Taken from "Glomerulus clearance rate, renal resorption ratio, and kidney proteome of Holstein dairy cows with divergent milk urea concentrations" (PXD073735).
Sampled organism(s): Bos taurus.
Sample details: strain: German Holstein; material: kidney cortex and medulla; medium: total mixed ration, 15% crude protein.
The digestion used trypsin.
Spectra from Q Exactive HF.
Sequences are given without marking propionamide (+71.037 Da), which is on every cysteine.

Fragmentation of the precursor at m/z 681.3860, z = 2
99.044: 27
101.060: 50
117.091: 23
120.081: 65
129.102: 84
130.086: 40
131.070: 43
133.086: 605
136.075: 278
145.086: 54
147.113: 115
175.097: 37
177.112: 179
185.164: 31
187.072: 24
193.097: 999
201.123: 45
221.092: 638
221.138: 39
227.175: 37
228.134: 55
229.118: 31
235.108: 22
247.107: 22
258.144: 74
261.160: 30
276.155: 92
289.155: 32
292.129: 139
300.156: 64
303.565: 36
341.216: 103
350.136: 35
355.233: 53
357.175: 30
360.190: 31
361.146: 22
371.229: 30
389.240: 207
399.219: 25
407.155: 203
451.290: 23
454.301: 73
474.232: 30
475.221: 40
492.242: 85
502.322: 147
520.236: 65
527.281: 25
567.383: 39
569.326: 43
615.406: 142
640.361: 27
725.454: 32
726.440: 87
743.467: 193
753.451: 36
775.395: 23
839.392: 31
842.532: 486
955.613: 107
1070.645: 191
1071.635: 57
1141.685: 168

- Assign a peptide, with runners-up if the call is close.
  GYADIVQLLLEK (0.99)

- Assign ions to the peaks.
  193.097 -> a(2); 221.092 -> b(2); 842.532 -> y(7); 136.075 -> immonium Y; 389.240 -> y(3); 407.155 -> b(4); 743.467 -> y(6); 1070.645 -> y(9); 1141.685 -> y(10); 502.322 -> y(4); 615.406 -> y(5); 292.129 -> b(3); 147.113 -> y(1); 955.613 -> y(8); 341.216 -> int. IVQ; 276.155 -> y(2); 726.440 -> y(6)-NH3; 492.242 -> a(5); 129.102 -> y(1)-H2O; 258.144 -> y(2)-H2O; 454.301 -> int. IVQL; 520.236 -> b(5); 300.156 -> int. ADI; 228.134 -> int. VQ; 355.233 -> int. QLL; 201.123 -> int. DI-CO; 130.086 -> y(1)-NH3; 227.175 -> int. LL; 350.136 -> int. YAD; 725.454 -> y(6)-H2O; 229.118 -> int. DI; 371.229 -> y(3)-H2O; 187.072 -> int. AD; 235.108 -> int. YA

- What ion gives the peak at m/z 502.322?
  Ion: y(4). m/z: 502.322. Corresponds to the last 4 residues (LLEK), charge 1+.

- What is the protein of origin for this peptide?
  Osteoclast-stimulating factor 1 (OSTF1, Q8MJ50), residues 151 to 162.